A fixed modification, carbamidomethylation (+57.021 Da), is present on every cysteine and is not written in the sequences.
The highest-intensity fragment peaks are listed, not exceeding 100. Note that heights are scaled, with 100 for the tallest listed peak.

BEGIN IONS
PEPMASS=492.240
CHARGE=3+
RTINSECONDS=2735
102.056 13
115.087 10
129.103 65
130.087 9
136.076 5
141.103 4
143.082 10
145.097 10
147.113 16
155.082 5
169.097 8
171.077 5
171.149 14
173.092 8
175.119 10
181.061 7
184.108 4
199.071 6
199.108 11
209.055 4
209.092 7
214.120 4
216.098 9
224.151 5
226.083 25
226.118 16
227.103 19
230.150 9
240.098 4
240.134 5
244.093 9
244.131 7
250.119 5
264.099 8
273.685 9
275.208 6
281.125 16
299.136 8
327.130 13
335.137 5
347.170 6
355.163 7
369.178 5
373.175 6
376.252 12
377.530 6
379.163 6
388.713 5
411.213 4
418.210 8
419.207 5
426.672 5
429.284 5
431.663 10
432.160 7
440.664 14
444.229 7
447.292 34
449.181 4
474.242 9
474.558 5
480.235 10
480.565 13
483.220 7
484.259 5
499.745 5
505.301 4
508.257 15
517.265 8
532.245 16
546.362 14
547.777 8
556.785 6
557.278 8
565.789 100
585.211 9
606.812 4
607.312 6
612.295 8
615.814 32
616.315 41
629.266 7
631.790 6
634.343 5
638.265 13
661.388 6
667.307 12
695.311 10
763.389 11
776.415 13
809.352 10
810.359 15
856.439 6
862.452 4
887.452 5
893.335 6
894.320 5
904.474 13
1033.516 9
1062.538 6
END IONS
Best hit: ENTPEQDDVATKK
Posterior probability: 99%
Modifications: none | Formula: C60H99N17O26 | Calculated mass: 1473.6947 Da | Explained intensity: 47% | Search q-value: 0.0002 | From protein: DNA topoisomerase 2 (TOP2, P06786) | Location: 1312-1324 | Stretches of unproven order: E1-N2
Fragment annotation:
m/z 102.056: a1
m/z 129.103: y1-H2O
m/z 130.087: y1-NH3
m/z 147.113: y1
m/z 216.098: a2
m/z 224.151: y4^2
m/z 226.083: b2-H2O
m/z 244.093: b2
m/z 273.685: y5^2
m/z 275.208: y2
m/z 327.130: b3-H2O
m/z 355.163: internal PEQ
m/z 376.252: y3
m/z 377.530: y10^3
m/z 388.713: y7^2
m/z 411.213: y11^3
m/z 429.284: y4-H2O
m/z 444.229: y8-NH3^2
m/z 447.292: y4
m/z 508.257: y9-H2O^2
m/z 517.265: y9^2
m/z 546.362: y5
m/z 556.785: y10-H2O^2
m/z 557.278: y10-NH3^2
m/z 565.789: y10^2
m/z 607.312: y11-H2O^2
m/z 616.315: y11^2
m/z 661.388: y6
m/z 776.415: y7
m/z 887.452: y8-NH3
m/z 904.474: y8
m/z 1033.516: y9
Further peaks fit a co-eluting peptide: DKPAAEVEETKEK (3+, m/z 491.92): b2 244.131, y4 505.301, b6 612.295, y5 634.343, y6 763.389, y7 862.452, y9 1062.538

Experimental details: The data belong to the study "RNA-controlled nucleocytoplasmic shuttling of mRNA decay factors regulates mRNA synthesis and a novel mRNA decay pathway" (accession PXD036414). The analysed material came from Saccharomyces cerevisiae. The protein sample was treated with trypsin for digestion. Which instrument and fragmentation? Q Exactive and HCD.